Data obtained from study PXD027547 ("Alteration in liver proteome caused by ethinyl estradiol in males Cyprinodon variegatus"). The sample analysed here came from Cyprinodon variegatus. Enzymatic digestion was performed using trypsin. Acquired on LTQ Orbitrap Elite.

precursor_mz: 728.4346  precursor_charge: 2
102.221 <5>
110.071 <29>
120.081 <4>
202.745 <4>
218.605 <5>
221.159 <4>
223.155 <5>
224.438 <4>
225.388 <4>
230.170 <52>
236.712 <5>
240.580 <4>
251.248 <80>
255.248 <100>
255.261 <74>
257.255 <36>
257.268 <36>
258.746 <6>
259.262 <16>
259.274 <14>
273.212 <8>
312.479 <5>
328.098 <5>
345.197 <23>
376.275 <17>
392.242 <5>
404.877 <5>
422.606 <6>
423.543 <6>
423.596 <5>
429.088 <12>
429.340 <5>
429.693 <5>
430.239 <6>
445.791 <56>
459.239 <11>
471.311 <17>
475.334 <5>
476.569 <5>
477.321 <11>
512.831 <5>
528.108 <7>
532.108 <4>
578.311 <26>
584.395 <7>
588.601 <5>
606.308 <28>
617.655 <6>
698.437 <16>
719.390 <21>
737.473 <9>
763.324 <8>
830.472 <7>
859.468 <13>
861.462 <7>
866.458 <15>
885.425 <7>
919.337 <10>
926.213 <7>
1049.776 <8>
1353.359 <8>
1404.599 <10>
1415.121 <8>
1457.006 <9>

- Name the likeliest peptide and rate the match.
  (+229.16)-DNFLFLTK(+229.16)
Confidence in the match: 99%

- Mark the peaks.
  120.081 (Imm-F); 230.170 (cleaved tag); 345.197 (b1); 376.275 (y1); 459.239 (b2); 477.321 (y2); 578.311 (a3); 606.308 (b3); 719.390 (b4); 737.473 (y4); 866.458 (b5)